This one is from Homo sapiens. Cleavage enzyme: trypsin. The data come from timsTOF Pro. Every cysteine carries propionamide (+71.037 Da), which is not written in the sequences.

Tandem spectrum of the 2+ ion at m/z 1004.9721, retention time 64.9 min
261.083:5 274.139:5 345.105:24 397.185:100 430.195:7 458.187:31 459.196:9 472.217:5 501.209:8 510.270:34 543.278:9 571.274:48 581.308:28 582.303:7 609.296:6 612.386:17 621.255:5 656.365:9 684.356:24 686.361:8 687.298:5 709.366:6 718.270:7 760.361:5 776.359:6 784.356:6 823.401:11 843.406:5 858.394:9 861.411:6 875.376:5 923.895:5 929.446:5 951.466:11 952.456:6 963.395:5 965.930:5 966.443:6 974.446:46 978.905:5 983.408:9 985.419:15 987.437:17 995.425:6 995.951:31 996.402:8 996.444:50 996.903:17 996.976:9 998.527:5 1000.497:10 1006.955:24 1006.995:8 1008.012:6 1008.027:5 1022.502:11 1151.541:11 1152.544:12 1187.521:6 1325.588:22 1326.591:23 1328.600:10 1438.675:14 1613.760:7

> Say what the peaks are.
{"397.19": "y4", "510.27": "y5 +L", "581.31": "y6 +A", "709.37": "y7 +Q", "823.40": "y8 +N", "951.47": "y9 +Q", "1022.50": "y10 +A", "1151.54": "y11 +E", "1325.59": "y12 +C", "1438.68": "y13 +I", "345.11": "b4", "458.19": "b5 +I", "571.27": "b6 +I", "684.36": "b7 +I", "858.39": "b8 +C", "987.44": "b9 +E", "430.20": "a5", "543.28": "a6", "656.37": "a7", "995.95": "precursor-H2O 2+", "996.44": "precursor-NH3 2+", "1152.54": "y11 iso1", "1326.59": "y12 iso1"}

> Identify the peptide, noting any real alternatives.
DDGGIIICEAQNQALPSGH - near certain, 99%

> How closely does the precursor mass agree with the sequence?
Error -1.2 ppm vs. calculated m/z 1004.9733.

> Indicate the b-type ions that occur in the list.
b4, b5, b6, b7, b8 and b9.

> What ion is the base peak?
m/z: 397.185 | Ion: y4 | Description: the last 4 residues (PSGH), charge 1+